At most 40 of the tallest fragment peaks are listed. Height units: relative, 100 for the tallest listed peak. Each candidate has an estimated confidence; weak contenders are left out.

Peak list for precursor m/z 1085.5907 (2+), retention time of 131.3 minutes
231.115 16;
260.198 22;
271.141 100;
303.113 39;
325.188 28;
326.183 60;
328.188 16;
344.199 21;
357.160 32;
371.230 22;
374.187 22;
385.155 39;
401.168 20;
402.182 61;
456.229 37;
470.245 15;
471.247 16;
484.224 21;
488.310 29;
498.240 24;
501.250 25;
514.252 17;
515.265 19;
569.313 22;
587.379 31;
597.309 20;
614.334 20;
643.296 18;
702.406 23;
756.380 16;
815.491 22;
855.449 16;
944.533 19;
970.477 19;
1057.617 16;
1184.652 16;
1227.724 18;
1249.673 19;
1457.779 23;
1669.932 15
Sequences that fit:
  VGNMVLVDDGLLELDVVEIK (0.99)
Monoisotopic mass: 2169.1603 Da | Precursor mass error: +3.0 ppm | Matched intensity: 65% | Bonds covered: 13 of 19 | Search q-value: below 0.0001 | Precursor neutral mass: 2169.167 Da
Peaks accounted for:
260.198,y2
488.310,y4
587.379,y5
702.406,y6
815.491,y7
944.533,y8
1057.617,y9
1227.724,y11
1457.779,y13
1669.932,y15
271.141,b3
402.182,b4
501.250,b5
614.334,b6
371.230,y3-H2O
385.155,b4-NH3
484.224,b5-NH3
597.309,b6-NH3
374.187,a4
231.115,internal MV
303.113,internal GNM
328.188,internal LVD
344.199,internal MVL
401.168,internal DDGL
471.247,internal LELD

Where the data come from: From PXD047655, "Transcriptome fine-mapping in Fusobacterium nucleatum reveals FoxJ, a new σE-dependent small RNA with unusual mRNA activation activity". The sample material stems from Fusobacterium nucleatum subsp. nucleatum ATCC 23726. Recorded for this sample: strain: ATCC 23726; material: cells; genome: NZ_CP028109.1. Digestion of the proteins employed trypsin. Fragmentation: HCD; instrument: Orbitrap Fusion.